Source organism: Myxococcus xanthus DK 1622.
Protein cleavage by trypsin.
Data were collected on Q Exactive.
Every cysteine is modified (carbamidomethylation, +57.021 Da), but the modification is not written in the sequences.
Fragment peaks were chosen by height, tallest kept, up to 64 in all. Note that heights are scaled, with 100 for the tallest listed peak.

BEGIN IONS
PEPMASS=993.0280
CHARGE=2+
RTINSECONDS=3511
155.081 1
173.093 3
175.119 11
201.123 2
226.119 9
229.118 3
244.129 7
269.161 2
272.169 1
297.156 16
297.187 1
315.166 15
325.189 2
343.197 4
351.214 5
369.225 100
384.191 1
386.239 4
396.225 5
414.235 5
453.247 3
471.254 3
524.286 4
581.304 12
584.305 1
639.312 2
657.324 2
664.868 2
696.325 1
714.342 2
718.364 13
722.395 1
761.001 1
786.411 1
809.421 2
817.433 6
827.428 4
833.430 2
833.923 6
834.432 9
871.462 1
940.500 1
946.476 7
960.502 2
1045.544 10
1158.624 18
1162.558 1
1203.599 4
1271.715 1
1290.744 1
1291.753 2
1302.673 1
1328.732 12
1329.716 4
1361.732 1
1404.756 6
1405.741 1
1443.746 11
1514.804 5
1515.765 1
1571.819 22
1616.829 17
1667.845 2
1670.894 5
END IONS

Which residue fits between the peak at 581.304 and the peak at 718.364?
The spacing comes out at 137.060. That corresponds to histidine (H), residue mass 137.059.

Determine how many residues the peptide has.
A total of 20 residues.

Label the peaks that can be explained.
155.08 [AT-18 internal], 173.09 [AT internal], 175.12 [y1], 201.12 [VE-28 internal], 226.12 [b3-18], 229.12 [VE internal], 244.13 [b3], 272.17 [y2], 297.16 [b4-18], 315.17 [b4], 343.20 [ATAV internal], 351.21 [y3-18], 369.23 [y3], 386.24 [a5], 396.23 [b5-18], 414.24 [b5], 453.25 [b6-18], 471.25 [b6], 524.29 [b7-18], 581.30 [y5], 639.31 [b8-18], 657.32 [b8], 664.87 [y12^2], 696.33 [b9-18], 714.34 [b9], 718.36 [y6], 786.41 [y15^2], 809.42 [b10-18], 817.43 [y7], 827.43 [b10], 871.46 [y17^2], 940.50 [b11], 946.48 [y8], 1045.54 [y9], 1158.62 [y10], 1271.72 [y11], 1328.73 [y12], 1404.76 [b15], 1443.75 [y13], 1514.80 [y14], 1571.82 [y15], 1616.83 [b17], 1670.89 [y16]

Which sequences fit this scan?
{"AATAVGADGIIVEVHPDPPR": 0.99}

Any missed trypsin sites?
The peptide contains none.

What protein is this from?
Phospho-2-dehydro-3-deoxyheptonate aldolase (aroF, Q1CZH7), residues 286 to 305.